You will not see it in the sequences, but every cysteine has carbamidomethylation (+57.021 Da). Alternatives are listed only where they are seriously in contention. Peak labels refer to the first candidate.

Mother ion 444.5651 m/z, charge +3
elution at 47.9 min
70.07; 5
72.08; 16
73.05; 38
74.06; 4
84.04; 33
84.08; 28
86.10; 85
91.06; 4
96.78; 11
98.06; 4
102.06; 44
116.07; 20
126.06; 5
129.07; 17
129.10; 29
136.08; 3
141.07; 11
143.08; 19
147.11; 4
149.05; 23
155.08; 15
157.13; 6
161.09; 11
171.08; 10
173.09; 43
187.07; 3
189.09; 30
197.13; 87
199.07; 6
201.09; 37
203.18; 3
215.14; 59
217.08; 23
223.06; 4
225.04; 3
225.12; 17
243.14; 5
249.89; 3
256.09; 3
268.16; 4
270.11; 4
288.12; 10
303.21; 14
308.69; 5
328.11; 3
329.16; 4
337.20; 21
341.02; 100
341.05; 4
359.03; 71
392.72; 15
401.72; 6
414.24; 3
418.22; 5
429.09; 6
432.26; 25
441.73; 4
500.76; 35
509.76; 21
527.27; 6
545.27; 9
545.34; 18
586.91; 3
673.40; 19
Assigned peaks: 147.11 y1, 74.06 y1^2, 303.21 y2, 432.26 y3, 545.34 y4, 308.69 y5^2, 673.40 y6, 337.20 y6^2, 401.72 y7^2, 509.76 y9^2, 243.14 b2, 129.10 y1-H2O, 414.24 y3-H2O, 392.72 y7-H2O^2, 500.76 y9-H2O^2, 225.12 b2-H2O, 102.06 a1, 215.14 a2, 270.11 AES-H2O internal, 288.12 AES internal, 84.04 Imm-E-H2O, 84.08 Imm-K-NH3, 86.10 Imm-L/I
Proposed sequence: ELAESEGAIERK
Confidence: secure
Modified residues: none
Calculated mass: 1330.6729 Da
Intensity explained: 42%
Organism: Escherichia coli

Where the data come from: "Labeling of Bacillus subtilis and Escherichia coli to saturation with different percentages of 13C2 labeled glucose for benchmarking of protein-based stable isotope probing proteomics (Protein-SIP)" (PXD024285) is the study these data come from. Organisms in this study: Escherichia coli and Bacillus subtilis subsp. subtilis 6051-HGW. Experimental condition: strain: K12; material: cells; medium: M9 minimal medium with glucose; treatment: glucose-2-13C labeling; dose: 0% 13C2 glucose (natural abundance). Proteins were proteolysed with trypsin. Instrument: Q Exactive Plus, HCD.